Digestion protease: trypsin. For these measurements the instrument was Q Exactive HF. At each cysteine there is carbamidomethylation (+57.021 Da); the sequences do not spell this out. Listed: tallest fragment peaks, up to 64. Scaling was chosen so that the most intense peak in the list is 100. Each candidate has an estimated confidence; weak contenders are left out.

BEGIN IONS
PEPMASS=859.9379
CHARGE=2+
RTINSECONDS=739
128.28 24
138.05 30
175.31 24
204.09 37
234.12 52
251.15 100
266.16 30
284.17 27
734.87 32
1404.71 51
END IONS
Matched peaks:
251.15 b2
734.87 y11++
266.16 y2-H2O
284.17 y2
Assignment: LHKYM[Oxidation]DNIFKEHK
ID confidence: 0.60
Other contenders: -